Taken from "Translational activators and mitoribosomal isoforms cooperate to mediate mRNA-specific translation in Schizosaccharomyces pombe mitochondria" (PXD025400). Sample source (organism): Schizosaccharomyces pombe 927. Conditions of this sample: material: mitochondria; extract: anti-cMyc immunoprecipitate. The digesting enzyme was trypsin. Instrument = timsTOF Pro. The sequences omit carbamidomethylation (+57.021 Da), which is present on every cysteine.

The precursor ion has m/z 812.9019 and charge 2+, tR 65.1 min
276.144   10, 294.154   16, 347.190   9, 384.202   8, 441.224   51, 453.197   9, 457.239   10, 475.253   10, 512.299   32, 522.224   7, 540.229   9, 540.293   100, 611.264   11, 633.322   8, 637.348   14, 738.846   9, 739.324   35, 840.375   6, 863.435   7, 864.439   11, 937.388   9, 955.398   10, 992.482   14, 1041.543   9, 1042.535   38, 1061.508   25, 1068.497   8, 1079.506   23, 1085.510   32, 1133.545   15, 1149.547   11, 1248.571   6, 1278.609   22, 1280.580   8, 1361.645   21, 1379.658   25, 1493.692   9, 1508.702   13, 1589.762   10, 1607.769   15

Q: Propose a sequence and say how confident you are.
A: GVHFVPPEESAQTNI, probability 0.99

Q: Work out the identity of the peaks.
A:
  540.293 b5
  441.224 b4
  512.299 a5
  1085.510 y10
  1061.508 b10-H2O
  1379.658 b13
  1079.506 b10
  1278.609 b12
  1361.645 b13-H2O
  294.154 b3
  992.482 b9
  637.348 b6
  611.264 int PPEESA
  457.239 y4-H2O
  475.253 y4
  276.144 b3-H2O
  738.846 b14-NH3(2+)
  453.197 int PPEE
  1493.692 b14
  347.190 y3
  540.229 int PPEES
  384.202 int VHF
  1068.497 y10-NH3
  633.322 y6
  863.435 b8

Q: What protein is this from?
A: CBP3-like protein (cbp3, Q9USK6), residues 269 to 283.